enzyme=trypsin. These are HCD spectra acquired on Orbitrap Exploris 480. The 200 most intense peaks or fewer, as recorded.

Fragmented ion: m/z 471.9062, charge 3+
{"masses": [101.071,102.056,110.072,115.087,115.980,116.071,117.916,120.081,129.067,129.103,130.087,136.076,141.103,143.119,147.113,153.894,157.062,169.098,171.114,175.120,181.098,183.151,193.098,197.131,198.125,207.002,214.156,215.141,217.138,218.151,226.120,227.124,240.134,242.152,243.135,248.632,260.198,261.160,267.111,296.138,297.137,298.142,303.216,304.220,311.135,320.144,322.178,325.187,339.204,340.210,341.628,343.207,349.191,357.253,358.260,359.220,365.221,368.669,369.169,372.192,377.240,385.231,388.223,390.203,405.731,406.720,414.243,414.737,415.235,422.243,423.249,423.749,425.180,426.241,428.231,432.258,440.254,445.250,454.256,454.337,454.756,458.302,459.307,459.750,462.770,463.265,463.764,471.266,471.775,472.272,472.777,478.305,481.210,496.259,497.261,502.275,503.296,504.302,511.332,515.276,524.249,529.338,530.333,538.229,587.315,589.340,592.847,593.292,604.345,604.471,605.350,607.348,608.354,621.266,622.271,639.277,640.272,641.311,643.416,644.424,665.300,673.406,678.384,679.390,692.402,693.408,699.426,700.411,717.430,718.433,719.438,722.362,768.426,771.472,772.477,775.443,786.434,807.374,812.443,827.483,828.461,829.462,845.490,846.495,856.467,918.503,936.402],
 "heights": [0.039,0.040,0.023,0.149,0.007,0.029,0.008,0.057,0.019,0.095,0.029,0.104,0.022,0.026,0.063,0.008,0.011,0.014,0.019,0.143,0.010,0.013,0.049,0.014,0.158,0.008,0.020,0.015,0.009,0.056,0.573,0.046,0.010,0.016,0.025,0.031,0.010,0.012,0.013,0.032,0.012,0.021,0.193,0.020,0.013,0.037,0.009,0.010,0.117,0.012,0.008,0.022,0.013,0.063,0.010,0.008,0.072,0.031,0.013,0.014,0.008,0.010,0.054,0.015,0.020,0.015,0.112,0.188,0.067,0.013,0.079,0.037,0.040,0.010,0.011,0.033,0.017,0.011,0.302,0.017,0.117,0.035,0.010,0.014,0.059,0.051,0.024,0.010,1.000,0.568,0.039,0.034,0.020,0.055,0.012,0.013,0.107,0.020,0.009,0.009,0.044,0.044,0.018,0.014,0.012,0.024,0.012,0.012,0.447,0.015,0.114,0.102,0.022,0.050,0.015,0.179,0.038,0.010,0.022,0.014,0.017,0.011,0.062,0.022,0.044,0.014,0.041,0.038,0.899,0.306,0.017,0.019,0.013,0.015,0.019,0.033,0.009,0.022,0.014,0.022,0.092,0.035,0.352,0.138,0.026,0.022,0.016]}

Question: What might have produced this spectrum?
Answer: TGHEVDPAEIFAK (confidence 99%)

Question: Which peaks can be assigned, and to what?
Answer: y1 at 147.11; y2 at 218.15; y3 at 365.22; y4 at 478.31; y5 at 607.35; y6 at 678.38; y7 at 775.44; y7^2+ at 388.22; b3 at 296.14; b4 at 425.18; b5 at 524.25; b6 at 639.28; b6^2+ at 320.14; b7^2+ at 368.67; b8 at 807.37; b9 at 936.40; y1-18 at 129.10; y1-17 at 130.09; y5-18 at 589.34; b6-18 at 621.27; b6-18^2+ at 311.14; imm E at 102.06; imm H at 110.07; imm F at 120.08; b7^2+ M+1 at 369.17; y5 M+1 at 608.35; b6-18 M+1 at 622.27; y6 M+1 at 679.39
Probable second peptide in the scan: GYKFPEYATPIK (3+), giving y2 at 260.20; b3 at 349.19; y3 at 357.25; y4 at 458.30; b4 at 496.26; y5 at 529.34; y6 at 692.40; y8 at 918.50